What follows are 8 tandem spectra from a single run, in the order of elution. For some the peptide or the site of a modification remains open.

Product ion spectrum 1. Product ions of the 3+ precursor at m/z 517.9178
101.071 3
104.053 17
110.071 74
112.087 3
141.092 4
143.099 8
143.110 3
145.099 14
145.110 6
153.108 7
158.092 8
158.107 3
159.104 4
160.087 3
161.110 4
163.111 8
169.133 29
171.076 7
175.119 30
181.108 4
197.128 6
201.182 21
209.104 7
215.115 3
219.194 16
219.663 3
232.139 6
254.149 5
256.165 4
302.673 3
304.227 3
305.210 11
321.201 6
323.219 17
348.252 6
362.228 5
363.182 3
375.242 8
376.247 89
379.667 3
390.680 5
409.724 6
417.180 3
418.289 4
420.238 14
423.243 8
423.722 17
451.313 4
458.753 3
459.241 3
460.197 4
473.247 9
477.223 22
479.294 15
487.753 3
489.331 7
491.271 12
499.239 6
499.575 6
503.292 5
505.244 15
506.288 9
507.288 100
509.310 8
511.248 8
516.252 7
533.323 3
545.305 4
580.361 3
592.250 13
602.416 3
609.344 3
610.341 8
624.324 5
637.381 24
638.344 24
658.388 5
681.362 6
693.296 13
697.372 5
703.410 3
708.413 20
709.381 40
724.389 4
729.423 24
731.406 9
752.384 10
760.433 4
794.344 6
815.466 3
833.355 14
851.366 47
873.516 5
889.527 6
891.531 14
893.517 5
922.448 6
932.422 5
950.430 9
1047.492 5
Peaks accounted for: -
Best hit: no confident match

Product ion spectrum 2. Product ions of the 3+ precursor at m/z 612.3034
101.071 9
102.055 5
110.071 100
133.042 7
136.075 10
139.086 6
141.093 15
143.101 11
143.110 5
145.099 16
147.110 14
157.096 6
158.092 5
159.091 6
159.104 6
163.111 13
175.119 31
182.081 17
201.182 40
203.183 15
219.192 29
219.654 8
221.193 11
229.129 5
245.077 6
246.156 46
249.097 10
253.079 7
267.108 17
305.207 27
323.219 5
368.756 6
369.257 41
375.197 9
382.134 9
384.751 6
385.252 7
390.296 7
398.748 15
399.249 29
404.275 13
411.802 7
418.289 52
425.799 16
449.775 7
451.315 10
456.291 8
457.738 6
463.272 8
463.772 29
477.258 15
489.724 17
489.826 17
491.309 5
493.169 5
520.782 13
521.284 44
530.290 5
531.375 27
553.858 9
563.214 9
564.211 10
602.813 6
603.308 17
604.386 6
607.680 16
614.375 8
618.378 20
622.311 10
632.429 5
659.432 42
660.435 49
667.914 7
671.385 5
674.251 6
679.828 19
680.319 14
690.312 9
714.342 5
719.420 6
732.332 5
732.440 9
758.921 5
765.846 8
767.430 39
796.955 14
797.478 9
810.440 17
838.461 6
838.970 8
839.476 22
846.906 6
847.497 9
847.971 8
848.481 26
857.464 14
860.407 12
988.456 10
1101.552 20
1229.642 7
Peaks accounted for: 175.12: y1 +R | 246.16: y2 +A | 456.29: y4 +PL | 671.39: y6 +SQ | 857.46: y7 +W | 622.31: y10(2+) +RDD | 679.83: y11(2+) +D | 477.26: b2 +(itraq8)-GN(deam) | 489.72: b6(2+) | 690.31: b9(2+) +WSQ | 158.09: y1-NH3 | 229.13: y2-NH3 | 101.07: immonium Q | 159.09: immonium W
Best hit: (itraq8)-GN(deam)DRDDWSQPLAR, likely

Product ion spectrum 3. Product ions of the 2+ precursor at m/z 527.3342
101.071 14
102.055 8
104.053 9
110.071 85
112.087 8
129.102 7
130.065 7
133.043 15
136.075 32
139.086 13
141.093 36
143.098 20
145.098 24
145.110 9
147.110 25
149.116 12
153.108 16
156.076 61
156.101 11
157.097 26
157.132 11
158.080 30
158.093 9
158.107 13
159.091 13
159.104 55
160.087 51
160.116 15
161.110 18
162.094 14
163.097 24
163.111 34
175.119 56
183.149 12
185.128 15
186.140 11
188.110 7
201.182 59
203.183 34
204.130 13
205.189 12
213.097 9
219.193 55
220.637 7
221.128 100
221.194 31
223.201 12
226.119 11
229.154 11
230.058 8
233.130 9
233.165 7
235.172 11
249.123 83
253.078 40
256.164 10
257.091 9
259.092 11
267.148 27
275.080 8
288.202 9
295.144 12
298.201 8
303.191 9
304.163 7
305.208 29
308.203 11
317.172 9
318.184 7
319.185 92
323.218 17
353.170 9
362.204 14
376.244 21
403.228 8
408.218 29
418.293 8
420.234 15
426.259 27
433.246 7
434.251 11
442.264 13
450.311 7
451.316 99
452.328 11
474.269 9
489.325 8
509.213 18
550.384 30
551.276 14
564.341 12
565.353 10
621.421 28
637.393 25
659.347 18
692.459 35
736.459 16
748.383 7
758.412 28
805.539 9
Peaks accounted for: 451.32: y1 +K(itraq8) | 550.38: y2 +V | 621.42: y3 +A | 692.46: y4 +A | 805.54: y5 +I | 249.12: b2 +TF | 362.20: b3 +I | 433.25: b4 +A | 221.13: a2
Best hit: TFIAAVK(itraq8), very likely

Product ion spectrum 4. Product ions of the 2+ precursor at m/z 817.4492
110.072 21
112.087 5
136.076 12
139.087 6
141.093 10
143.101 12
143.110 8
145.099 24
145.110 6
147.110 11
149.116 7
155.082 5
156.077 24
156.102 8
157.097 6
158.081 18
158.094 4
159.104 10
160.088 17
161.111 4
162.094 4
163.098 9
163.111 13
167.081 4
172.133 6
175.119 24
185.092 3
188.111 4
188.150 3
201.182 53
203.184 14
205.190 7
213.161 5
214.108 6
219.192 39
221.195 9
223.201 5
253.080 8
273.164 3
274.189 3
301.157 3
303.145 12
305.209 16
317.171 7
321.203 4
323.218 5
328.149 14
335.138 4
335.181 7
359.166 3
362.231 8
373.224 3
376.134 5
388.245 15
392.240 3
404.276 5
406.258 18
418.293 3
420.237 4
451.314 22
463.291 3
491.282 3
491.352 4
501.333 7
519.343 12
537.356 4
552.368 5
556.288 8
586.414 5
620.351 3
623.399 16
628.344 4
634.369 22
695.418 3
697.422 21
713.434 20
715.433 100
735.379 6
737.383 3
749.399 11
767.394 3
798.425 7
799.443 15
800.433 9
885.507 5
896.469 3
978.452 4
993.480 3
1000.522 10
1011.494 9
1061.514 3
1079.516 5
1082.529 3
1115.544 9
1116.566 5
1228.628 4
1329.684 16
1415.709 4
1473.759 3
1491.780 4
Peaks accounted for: 451.31: y1 +K(itraq8) | 552.37: y2 +T | 623.40: y3 +A | 885.51: y5 +FD | 1000.52: y6 +D | 1115.54: y7 +N(deam) | 1228.63: y8 +L | 406.26: b1 +(itraq8)-T | 519.34: b2 +L | 634.37: b3 +N(deam) | 749.40: b4 +D | 896.47: b5 +F | 1011.49: b6 +D | 1082.53: b7 +A | 501.33: b2-H2O | 993.48: b6-H2O | 491.35: a2 | 305.21: cleaved tag
Best hit: (itraq8)-TLN(deam)DFDATK(itraq8), near certain

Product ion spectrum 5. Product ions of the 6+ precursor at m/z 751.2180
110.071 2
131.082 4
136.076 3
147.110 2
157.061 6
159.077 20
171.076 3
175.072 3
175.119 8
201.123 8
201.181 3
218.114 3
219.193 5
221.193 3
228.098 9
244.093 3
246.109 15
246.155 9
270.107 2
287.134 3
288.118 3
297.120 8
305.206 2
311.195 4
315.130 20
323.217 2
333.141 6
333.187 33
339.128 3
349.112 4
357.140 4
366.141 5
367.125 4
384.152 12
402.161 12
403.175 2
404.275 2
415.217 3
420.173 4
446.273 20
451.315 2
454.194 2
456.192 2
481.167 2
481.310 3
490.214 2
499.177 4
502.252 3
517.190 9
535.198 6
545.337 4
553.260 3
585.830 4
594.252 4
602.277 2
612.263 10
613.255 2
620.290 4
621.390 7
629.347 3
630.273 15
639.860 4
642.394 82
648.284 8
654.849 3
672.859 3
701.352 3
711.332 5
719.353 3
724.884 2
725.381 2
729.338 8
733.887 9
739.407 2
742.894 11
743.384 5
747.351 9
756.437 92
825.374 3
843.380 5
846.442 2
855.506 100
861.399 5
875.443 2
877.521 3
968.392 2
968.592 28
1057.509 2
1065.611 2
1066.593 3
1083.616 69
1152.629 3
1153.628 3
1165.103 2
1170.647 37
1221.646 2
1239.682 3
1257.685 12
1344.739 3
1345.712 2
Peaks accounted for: -
Best hit: unknown

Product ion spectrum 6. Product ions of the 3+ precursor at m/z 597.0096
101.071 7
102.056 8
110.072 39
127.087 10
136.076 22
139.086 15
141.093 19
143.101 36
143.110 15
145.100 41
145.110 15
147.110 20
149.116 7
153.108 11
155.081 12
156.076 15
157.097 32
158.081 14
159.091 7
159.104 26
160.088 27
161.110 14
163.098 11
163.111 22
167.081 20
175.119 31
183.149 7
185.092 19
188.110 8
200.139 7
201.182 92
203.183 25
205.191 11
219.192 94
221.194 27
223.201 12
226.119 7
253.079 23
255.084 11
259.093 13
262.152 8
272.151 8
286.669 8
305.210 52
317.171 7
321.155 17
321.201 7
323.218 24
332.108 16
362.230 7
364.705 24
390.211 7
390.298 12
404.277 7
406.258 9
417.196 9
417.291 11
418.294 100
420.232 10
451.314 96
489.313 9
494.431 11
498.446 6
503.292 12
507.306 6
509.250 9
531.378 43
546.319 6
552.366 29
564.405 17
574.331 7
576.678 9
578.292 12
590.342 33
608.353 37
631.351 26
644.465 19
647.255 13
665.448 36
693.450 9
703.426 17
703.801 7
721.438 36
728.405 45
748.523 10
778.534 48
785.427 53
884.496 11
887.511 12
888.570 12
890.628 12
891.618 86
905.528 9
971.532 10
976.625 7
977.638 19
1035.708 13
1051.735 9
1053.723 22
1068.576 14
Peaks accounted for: 175.12: y1 +R | 262.15: y2 +S | 390.21: y3 +Q | 503.29: y4 +L | 574.33: y5 +A | 631.35: y6 +G | 728.41: y7 +P | 364.71: y7(2+) | 785.43: y8 +G | 884.50: y9 +V | 971.53: y10 +S | 1068.58: y11 +P | 406.26: b1 +(itraq8)-T | 507.31: b2 +T | 608.35: b3 +T | 721.44: b4 +L | 905.53: b6 +PS | 590.34: b3-H2O | 703.43: b4-H2O | 887.51: b6-H2O | 101.07: immonium Q
Best hit: (itraq8)-TTTLPSVGPGALQSR, near certain

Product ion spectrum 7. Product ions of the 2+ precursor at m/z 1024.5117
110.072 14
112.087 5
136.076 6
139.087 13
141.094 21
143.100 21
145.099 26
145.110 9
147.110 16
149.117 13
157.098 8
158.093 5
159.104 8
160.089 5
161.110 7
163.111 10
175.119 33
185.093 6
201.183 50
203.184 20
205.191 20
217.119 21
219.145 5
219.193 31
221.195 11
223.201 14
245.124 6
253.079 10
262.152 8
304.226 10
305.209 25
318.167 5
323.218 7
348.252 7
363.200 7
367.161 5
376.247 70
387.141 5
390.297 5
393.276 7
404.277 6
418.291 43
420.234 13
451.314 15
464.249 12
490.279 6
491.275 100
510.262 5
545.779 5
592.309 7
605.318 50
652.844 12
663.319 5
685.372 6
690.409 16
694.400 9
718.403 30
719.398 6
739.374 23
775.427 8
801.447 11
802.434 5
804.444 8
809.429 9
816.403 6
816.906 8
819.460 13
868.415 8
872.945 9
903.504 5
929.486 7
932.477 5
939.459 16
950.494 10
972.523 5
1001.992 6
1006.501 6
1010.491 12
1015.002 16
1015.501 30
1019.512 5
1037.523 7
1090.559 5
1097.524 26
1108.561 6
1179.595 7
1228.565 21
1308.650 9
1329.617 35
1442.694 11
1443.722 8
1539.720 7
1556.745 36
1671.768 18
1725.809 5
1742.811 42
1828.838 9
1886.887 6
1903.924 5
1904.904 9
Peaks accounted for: 175.12: y1 +R | 262.15: y2 +S | 363.20: y3 +T | 464.25: y4 +T | 592.31: y5 +Q | 739.37: y6 +F | 868.42: y7 +E | 939.46: y8 +A | 1010.49: y9 +A | 1097.52: y10 +S | 1228.57: y11 +M | 1329.62: y12 +T | 1442.69: y13 +L | 1556.75: y14 +N | 1671.77: y15 +D | 376.25: b1 +(itraq8)-A | 491.28: b2 +D | 605.32: b3 +N | 718.40: b4 +L | 819.46: b5 +T | 950.49: b6 +M | 1037.52: b7 +S | 1108.56: b8 +A | 1179.60: b9 +A | 1308.65: b10 +E | 158.09: y1-NH3 | 245.12: y2-NH3 | 1539.72: y14-NH3 | 801.45: b5-H2O | 802.43: b5-NH3 | 932.48: b6-H2O | 1019.51: b7-H2O | 1090.56: b8-H2O | 348.25: a1 | 690.41: a4 | 1015.00: parent-H2O(2+) | 1015.50: parent-NH3(2+) | 112.09: immonium R-NH3
Best hit: (itraq8)-ADNLTMSAAEFQTTSR at M+1, near certain

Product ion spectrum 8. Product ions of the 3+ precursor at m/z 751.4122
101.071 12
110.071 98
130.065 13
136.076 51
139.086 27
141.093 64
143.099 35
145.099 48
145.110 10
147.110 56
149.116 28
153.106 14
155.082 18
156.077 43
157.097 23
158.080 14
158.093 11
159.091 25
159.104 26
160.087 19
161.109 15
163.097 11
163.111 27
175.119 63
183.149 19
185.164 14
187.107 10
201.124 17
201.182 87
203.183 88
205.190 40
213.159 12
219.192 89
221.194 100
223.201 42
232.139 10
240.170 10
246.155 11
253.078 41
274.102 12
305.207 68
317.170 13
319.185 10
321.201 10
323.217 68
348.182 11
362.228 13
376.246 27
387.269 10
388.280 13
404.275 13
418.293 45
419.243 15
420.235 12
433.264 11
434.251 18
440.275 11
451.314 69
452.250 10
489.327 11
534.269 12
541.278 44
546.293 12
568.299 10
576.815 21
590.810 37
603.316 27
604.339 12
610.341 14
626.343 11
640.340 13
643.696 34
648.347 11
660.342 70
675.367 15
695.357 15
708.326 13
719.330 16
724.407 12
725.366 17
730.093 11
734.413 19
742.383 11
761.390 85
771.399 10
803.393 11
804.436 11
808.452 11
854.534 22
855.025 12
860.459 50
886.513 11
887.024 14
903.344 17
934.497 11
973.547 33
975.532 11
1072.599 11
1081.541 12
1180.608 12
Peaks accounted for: 175.12: y1 +R | 232.14: y2 +G | 546.29: y6 | 603.32: y7 +G | 660.34: y8 +G | 761.39: y9 +T | 860.46: y10 +V | 973.55: y11 +L | 1072.60: y12 +V | 695.36: b3 +M(ox)K(itraq8)D | 348.18: b3(2+) | 808.45: b4 +I | 1081.54: b7 +TGD | 541.28: b7(2+) | 1180.61: b8 +V | 590.81: b8(2+) | 640.34: b9(2+) +V | 158.09: y1-NH3 | 274.10: internal TGD
Best hit: M(ox)K(itraq8)DITGDVVLVTGGGSGIGR, near certain

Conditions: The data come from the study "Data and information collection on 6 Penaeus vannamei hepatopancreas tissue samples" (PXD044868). Species: Penaeus vannamei. Conditions of this sample: material: hepatopancreas; treatment: white spot syndrome virus infection; time: 12 h post infection. Proteins were cut into peptides with trypsin. MS instrument: Q Exactive HF.